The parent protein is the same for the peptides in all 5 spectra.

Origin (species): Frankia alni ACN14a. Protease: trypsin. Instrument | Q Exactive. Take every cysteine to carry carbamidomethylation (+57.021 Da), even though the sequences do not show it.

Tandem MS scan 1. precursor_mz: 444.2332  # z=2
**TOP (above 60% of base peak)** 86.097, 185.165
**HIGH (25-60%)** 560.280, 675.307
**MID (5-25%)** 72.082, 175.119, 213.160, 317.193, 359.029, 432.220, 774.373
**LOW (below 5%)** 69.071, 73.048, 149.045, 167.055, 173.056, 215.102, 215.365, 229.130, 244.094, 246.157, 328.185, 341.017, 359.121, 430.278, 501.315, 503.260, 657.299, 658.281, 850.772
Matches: {"IVDGADAAR": 0.99}
Assigned peaks: 86.097: imm. L/I; 185.165: a2; 675.307: y7; 560.280: y6; 317.193: y3; 213.160: b2; 72.082: imm. V; 175.119: y1; 432.220: y4; 774.373: y8; 658.281: y7-NH3; 657.299: y7-H2O; 503.260: y5; 359.121: int DGAD; 244.094: int DGA; 328.185: b3; 229.130: y2-NH3; 173.056: int DG; 215.102: int VD; 246.157: y2

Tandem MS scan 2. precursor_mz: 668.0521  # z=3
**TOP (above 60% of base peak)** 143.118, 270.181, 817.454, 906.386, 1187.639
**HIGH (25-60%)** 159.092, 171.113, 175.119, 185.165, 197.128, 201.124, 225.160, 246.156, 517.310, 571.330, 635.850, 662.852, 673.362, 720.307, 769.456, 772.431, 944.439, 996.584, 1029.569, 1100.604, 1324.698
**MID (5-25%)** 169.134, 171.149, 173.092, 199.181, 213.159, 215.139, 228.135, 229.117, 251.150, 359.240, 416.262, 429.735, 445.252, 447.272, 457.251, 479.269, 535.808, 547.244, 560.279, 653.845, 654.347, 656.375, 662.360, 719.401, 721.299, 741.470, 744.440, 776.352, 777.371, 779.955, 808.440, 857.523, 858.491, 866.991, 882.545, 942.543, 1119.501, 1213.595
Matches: {"GLVVPVIHSAGDLNLTGLAR": 0.99}
Assigned peaks: 270.181: b3; 1187.639: y12; 817.454: y16^2+; 143.118: a2; 171.113: b2; 197.128: int VP; 175.119: y1; 662.852: y13^2+; 1324.698: y13; 201.124: int DL-CO; 1100.604: y11; 185.165: int LV-CO; 517.310: y5; 246.156: y2; 1029.569: y10; 229.117: int DL; 169.134: int VP-CO; 215.139: int LT; 416.262: y4; 857.523: y8; 719.401: y14^2+; 251.150: int IH; 447.272: int PVIH; 228.135: int LN; 213.159: int LV; 359.240: y3; 654.347: y13-H2O^2+ 13C; 744.440: y7; 866.991: y17^2+; 653.845: y13-H2O^2+

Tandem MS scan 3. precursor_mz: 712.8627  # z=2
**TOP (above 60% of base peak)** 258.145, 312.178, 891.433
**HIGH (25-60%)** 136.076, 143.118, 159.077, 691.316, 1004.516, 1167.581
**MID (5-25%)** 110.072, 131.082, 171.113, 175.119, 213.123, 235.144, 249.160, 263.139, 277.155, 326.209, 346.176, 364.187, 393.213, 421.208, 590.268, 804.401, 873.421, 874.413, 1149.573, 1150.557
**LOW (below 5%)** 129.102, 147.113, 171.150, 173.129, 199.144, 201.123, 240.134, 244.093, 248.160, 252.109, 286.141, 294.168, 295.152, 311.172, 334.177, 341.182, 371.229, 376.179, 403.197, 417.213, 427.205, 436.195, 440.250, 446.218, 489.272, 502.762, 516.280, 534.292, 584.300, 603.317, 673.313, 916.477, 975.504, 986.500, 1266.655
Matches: {"SAVYLSLTYDHR": 0.99}
Assigned peaks: 312.178: y2; 891.433: y7; 258.145: b3; 1004.516: y8; 159.077: b2; 1167.581: y9; 136.076: imm. Y; 691.316: y5; 143.118: int AV-CO; 175.119: y1; 804.401: y6; 421.208: b4; 249.160: int YL-CO; 171.113: int AV; 263.139: int VY; 235.144: int VY-CO; 131.082: a2; 590.268: y4; 393.213: a4; 873.421: y7-H2O; 110.072: imm. H; 277.155: int YL; 1150.557: y9-NH3; 346.176: int YLS-H2O; 1149.573: y9-H2O; 364.187: int YLS; 874.413: y7-NH3; 294.168: y2-H2O; 201.123: int LS; 240.134: b3-H2O; 427.205: y3; 986.500: y8-H2O; 403.197: b4-H2O; 502.762: y8^2+; 446.218: y7^2+; 534.292: b5; 603.317: b6-H2O; 1266.655: y10; 295.152: y2-NH3; 173.129: int LS-CO; 334.177: int AVY; 516.280: b5-H2O

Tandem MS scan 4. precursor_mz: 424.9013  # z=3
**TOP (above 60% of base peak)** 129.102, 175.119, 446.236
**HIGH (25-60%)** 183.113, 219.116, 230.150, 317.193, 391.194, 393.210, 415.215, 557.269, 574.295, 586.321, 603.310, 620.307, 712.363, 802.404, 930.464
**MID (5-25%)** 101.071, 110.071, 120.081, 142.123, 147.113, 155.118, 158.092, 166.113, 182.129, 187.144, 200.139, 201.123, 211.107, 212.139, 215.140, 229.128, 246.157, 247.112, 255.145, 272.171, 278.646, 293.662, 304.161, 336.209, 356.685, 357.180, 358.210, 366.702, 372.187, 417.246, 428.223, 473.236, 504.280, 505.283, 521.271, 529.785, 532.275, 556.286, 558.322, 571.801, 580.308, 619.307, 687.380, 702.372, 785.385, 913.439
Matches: {"ITKQDIQEAAR": 0.99}
Assigned peaks: 175.119: y1; 446.236: y4; 574.295: y5; 317.193: y3; 930.464: y8; 557.269: y5-NH3; 586.321: b5; 230.150: int TK; 802.404: y7; 913.439: y8-NH3; 101.071: imm. Q; 187.144: a2; 580.308: y10^2+; 687.380: y6; 529.785: y9^2+; 278.646: y5-H2O^2+; 473.236: int TKQD; 158.092: y1-NH3; 246.157: y2; 212.139: int TK-H2O; 215.140: b2; 293.662: b5^2+; 358.210: int TKQ; 558.322: a5; 372.187: int KQD; 428.223: y4-H2O; 521.271: y9-NH3^2+; 556.286: y5-H2O; 229.128: y2-NH3; 357.180: int QDI; 785.385: y7-NH3

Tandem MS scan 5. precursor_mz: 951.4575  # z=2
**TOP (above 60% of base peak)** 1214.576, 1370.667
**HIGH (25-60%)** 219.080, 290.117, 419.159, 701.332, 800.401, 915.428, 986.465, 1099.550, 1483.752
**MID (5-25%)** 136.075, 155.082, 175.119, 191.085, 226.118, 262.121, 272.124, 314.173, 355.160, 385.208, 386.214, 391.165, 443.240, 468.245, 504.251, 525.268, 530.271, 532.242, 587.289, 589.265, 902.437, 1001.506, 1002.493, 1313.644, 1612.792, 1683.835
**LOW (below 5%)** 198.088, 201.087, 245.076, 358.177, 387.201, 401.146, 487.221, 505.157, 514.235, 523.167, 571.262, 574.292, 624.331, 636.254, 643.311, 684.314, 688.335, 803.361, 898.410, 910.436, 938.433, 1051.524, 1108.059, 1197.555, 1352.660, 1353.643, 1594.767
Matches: {"M[+15.9949]AAELGVDLADVNGSGPGGR": 0.99}
Assigned peaks: 1370.667: y15; 1214.576: y13; 219.080: b2; 986.465: y11; 1483.752: y16; 419.159: b4; 800.401: y9; 1099.550: y12; 915.428: y10; 290.117: b3; 701.332: y8; 1313.644: y14; 1612.792: y17; 191.085: a2; 587.289: y7; 443.240: y5; 532.242: b5; 386.214: y4; 175.119: y1; 385.208: int AAEL; 355.160: b4-CH4SO; 525.268: b6-CH4SO; 226.118: b3-CH4SO; 1683.835: y18; 262.121: a3; 589.265: b6; 530.271: y6; 391.165: a4; 314.173: int AEL; 504.251: a5; 155.082: b2-CH4SO; 468.245: b5-CH4SO; 272.124: int AAE; 803.361: b8; 201.087: int AE; 624.331: b7-CH4SO; 688.335: b7; 1353.643: y15-NH3; 514.235: b5-H2O; 1197.555: y13-NH3; 1352.660: y15-H2O; 401.146: b4-H2O

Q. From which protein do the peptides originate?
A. Dihydrolipoamide acetyltransferase component of pyruvate dehydrogenase complex (sucB, Q0RFF3).

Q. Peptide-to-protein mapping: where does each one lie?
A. MAAELGVDLADVNGSGPGGR (181-200), ITKQDIQEAAR (201-211), GLVVPVIHSAGDLNLTGLAR (368-387), SAVYLSLTYDHR (461-472), IVDGADAAR (473-481).

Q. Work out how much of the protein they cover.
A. Covered residues: 72/501 (14%).